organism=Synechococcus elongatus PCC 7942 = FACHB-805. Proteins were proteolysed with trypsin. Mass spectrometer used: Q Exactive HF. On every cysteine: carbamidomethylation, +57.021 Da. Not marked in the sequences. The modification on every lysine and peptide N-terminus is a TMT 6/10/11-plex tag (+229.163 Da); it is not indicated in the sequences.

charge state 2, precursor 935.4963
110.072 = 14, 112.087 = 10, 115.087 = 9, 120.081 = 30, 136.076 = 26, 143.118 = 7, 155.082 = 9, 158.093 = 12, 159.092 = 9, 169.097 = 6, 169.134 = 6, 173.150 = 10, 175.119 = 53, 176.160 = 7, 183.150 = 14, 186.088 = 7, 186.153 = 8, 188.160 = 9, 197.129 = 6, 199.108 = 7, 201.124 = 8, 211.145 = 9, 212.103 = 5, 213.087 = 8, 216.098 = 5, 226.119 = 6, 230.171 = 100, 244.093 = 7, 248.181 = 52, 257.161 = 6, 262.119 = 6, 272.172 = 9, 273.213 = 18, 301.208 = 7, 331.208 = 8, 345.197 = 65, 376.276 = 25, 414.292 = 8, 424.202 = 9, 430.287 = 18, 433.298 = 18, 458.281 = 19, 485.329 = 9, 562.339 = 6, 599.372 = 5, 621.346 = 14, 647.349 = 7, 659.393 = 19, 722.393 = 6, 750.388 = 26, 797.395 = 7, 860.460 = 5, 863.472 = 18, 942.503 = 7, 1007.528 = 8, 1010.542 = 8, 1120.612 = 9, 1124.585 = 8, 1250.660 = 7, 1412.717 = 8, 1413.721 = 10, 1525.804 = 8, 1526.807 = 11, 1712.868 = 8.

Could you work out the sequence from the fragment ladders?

The uncharged mass of the precursor at m/z 935.4963 (2+) is 1868.978 Da.

From a start of water plus a proton (19.018), the y ions read from the C-terminal end:
y1 175.119: +156.101 = R
y? 647.349: +472.230 = a stretch of undetermined residues
y? 860.460: +213.111 = a gap that fits G + R, or N + V (order open)
y? 1007.528: +147.068 = F
y? 1120.612: +113.084 = L/I
y? 1412.717: +292.105 = a gap that fits E + Y (order open)
y? 1525.804: +113.087 = L/I
The last y ion falls 344.18 short of MH+, which corresponds to D with the terminal +229.16

b series, N-terminal residue first, counted from a proton (1.007):
b1 345.197: +344.190 = D with the terminal +229.16
b2 458.281: +113.084 = L/I
b3 621.346: +163.065 = Y
b4 750.388: +129.042 = E
b5 863.472: +113.084 = L/I
b6 1010.542: +147.070 = F
b7 1124.585: +114.043 = N

Given the precursor mass, the b ion at 1124.585 and the y ion at 647.349 break bonds that are 99.06 apart: V

What the steps support is DLYELFNV{472.230}R; they leave the rest open. Read L as L or I.

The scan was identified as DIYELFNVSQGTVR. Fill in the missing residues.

472.230 = SQGTV (calculated 472.228)
Peptide mass: 1868.984 Da (calculated).

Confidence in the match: confident, 99%
Annotation:
175.119 → y1
647.349 → y6
860.460 → y8
1007.528 → y9
1120.612 → y10
1412.717 → y12
1525.804 → y13
345.197 → b1
458.281 → b2
621.346 → b3
750.388 → b4
863.472 → b5
1010.542 → b6
1124.585 → b7
158.093 → y1-NH3
257.161 → y2-NH3
430.287 → a2
722.393 → a4
112.087 → immonium R-NH3
120.081 → immonium F
136.076 → immonium Y
230.171 → whole tag
1413.721 → y12 iso1
1526.807 → y13 iso1